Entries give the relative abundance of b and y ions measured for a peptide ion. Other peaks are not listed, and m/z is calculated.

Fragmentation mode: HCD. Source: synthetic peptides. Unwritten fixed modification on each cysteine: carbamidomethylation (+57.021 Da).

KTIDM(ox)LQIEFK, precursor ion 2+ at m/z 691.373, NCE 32
147.11 42 y1
230.15 17 b2
294.18 100 y2
303.15 2 b5²⁺
343.23 8 b3
359.69 2 b6²⁺
423.22 23 y3
423.72 7 b7²⁺
458.26 21 b4
480.27 2 b8²⁺
536.31 24 y4
544.79 2 b9²⁺
576.80 1 y9²⁺
605.30 7 b5
664.37 14 y5
718.38 12 b6
777.45 13 y6
846.44 22 b7
924.49 15 y7
959.52 14 b8
1039.51 21 y8
1088.57 40 b9
1152.60 19 y9
1235.63 6 b10
1253.64 20 y10

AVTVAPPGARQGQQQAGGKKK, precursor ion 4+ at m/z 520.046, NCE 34
147.11 17 y1
171.11 28 b2
272.16 17 b3
275.21 5 y2
371.23 3 b4
442.27 1 b5
462.26 1 y13³⁺
513.62 21 y15³⁺
515.29 11 y10²⁺
517.35 5 y5
545.97 100 y16³⁺
553.31 3 b12²⁺
569.65 9 y17³⁺
588.38 7 y6
602.67 2 y18³⁺
681.37 8 b14²⁺
721.40 8 y14²⁺
745.40 8 b15²⁺
769.93 86 y15²⁺
780.92 3 b16²⁺
818.46 33 y16²⁺
853.97 21 y17²⁺

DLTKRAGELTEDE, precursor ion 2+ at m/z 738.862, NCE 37
148.06 67 y1
229.12 59 b2
263.09 100 y2
330.17 10 b3
343.20 2 b6²⁺
371.71 1 b7²⁺
392.13 7 y3
436.24 21 b8²⁺
458.26 1 b4
492.78 12 b9²⁺
493.18 6 y4
543.30 10 b10²⁺
574.28 1 y10²⁺
606.26 1 y5
607.82 12 b11²⁺
614.36 17 b5
624.81 2 y11²⁺
665.34 15 b12²⁺
681.35 2 y12²⁺
685.40 4 b6
742.42 9 b7
871.46 63 b8
984.55 22 b9
1019.46 10 y9
1085.59 10 b10
1147.56 8 y10
1214.64 13 b11
1248.61 12 y11
1329.66 7 b12

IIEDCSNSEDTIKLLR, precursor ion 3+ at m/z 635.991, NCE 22
227.18 20 b2
356.22 3 b3
372.26 1 y6²⁺
429.77 1 y7²⁺
471.24 1 b4
494.30 1 y8²⁺
529.38 1 y4
537.81 1 y9²⁺
594.83 2 y10²⁺
631.28 1 b5
638.35 5 y11²⁺
718.36 7 y12²⁺
775.88 19 y13²⁺
840.40 100 y14²⁺
858.54 1 y7
896.94 9 y15²⁺

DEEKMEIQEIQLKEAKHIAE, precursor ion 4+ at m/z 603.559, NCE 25
148.06 12 y1
219.10 5 y2
245.08 32 b2
332.18 2 y3
334.69 3 y6²⁺
374.12 4 b3
381.65 10 b6²⁺
438.19 9 b7²⁺
463.26 3 y8²⁺
469.24 4 y4
502.21 13 b4
502.22 13 b8²⁺
512.95 13 y13³⁺
519.80 3 y9²⁺
550.65 12 y14³⁺
566.74 2 b9²⁺
583.83 12 y10²⁺
593.66 2 y15³⁺
597.34 5 y5
633.25 6 b5
637.34 5 y16³⁺
640.37 39 y11²⁺
668.37 5 y6
680.04 18 y17³⁺
694.02 2 b17³⁺
704.89 100 y12²⁺
723.05 80 y18³⁺
731.71 3 b18³⁺
755.39 26 b19³⁺
762.30 64 b6
766.07 4 y19³⁺
768.92 92 y13²⁺
797.42 5 y7
825.46 10 y14²⁺
875.38 22 b7
889.99 3 y15²⁺
925.51 3 y8
955.51 5 y16²⁺
1003.44 2 b8
1038.59 2 y9
1132.48 3 b9

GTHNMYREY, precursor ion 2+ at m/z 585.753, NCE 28
159.08 3 b2
182.08 21 y1
296.14 17 b3
410.18 15 b4
430.70 8 b7²⁺
467.22 12 y3
495.22 21 b8²⁺
506.72 100 y7²⁺
541.22 6 b5
557.24 10 y8²⁺
630.29 22 y4
761.33 30 y5
860.38 6 b7
875.37 72 y6
989.43 4 b8
1012.43 10 y7

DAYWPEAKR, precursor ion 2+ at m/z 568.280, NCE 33
175.12 7 y1
187.07 6 b2
300.68 6 y5²⁺
303.21 1 y2
350.13 14 b3
374.25 5 y3
393.72 5 y6²⁺
475.25 2 y7²⁺
503.29 3 y4
510.77 2 y8²⁺
536.21 2 b4
600.35 100 y5
786.43 27 y6
949.49 7 y7

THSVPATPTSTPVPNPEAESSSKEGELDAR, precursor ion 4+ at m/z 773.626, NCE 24
239.11 5 b2
246.16 5 y2
425.21 5 b4
446.73 7 b9²⁺
540.77 2 b11²⁺
593.30 3 b6
605.95 21 y17³⁺
660.33 2 y6
671.32 15 y19³⁺
694.35 24 b7
705.01 5 y20³⁺
767.70 2 y22³⁺
800.05 19 y23³⁺
802.87 12 y15²⁺
892.45 4 b9
908.42 71 y17²⁺
957.96 7 y18²⁺
979.48 3 b10
1006.48 100 y19²⁺
1057.01 11 y20²⁺
1080.53 7 b11
1100.52 10 y21²⁺
1276.65 2 b13

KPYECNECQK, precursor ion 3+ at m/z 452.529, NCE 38
147.11 20 y1
226.15 97 b2
275.17 79 y2
389.22 51 b3
435.20 100 y3
564.24 27 y4
792.33 23 b6

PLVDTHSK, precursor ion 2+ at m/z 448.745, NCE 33
147.11 61 y1
211.14 61 b2
234.14 100 y2
310.21 4 b3
371.20 32 y3
472.25 55 y4
587.28 43 y5
686.35 94 y6
799.43 64 y7

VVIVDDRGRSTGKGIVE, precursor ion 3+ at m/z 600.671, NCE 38
148.06 100 y1
199.14 57 b2
247.13 41 y2
312.23 12 b3
580.33 25 y11²⁺
628.34 7 b12²⁺
637.84 34 y12²⁺
692.39 29 b13²⁺
695.36 12 y13²⁺
703.40 8 y7
720.90 63 b14²⁺
744.89 22 y14²⁺
777.44 47 b15²⁺
801.43 62 y15²⁺
850.97 29 y16²⁺